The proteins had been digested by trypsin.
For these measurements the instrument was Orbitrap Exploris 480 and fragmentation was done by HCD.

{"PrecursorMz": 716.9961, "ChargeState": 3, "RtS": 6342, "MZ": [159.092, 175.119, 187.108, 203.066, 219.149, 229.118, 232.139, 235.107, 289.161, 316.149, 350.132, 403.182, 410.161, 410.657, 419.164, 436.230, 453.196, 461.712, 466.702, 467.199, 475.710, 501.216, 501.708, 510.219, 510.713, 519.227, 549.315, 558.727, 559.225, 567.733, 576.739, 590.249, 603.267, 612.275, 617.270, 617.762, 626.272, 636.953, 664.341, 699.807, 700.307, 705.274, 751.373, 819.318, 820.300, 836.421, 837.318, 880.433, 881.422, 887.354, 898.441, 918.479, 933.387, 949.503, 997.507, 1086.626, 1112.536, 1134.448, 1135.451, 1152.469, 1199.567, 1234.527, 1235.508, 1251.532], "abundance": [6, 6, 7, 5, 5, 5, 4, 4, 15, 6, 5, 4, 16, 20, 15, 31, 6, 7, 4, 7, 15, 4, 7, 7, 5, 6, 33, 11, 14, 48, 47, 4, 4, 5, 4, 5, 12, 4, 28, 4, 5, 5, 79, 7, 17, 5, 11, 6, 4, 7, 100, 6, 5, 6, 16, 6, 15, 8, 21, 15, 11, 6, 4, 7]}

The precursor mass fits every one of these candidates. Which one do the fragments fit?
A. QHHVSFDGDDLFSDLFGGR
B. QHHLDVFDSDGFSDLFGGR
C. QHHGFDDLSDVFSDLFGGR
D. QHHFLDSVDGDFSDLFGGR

C, that is, QHHGFDDLSDVFSDLFGGR. b and y ions matched to peaks: 12 for A, 13 for B, 21 for C and 12 for D.

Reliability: confident
Peak annotations: y(1) (175.119) | int. SD (203.066) | int. DL (229.118) | y(2) (232.139) | int. FS (235.107) | y(3) (289.161) | int. DLS (316.149) | int. FSD (350.132) | b(3) (403.182) | b(7)-H2O(2+) (410.161) | b(7)-NH3(2+) (410.657) | b(7)(2+) (419.164) | y(4) (436.230) | b(8)-H2O(2+) (466.702) | b(8)-NH3(2+) (467.199) | b(8)(2+) (475.710) | b(9)-H2O(2+) (510.219) | b(9)-NH3(2+) (510.713) | b(9)(2+) (519.227) | y(5) (549.315) | b(10)-H2O(2+) (567.733) | b(10)(2+) (576.739) | b(5)-NH3 (590.249) | b(11)-H2O(2+) (617.270) | b(11)-NH3(2+) (617.762) | b(11)(2+) (626.272) | y(6) (664.341) | b(12)(2+) (699.807) | b(12)(2+) M+1 (700.307) | b(6)-NH3 (705.274) | y(7) (751.373) | b(7)-H2O (819.318) | b(7)-NH3 (820.300) | b(7) (837.318) | y(8)-H2O (880.433) | y(8)-NH3 (881.422) | y(8) (898.441) | b(8)-NH3 (933.387) | y(9) (997.507) | y(10) (1112.536) | b(10)-H2O (1134.448) | b(10)-NH3 (1135.451) | b(10) (1152.469) | y(11) (1199.567) | b(11) (1251.532)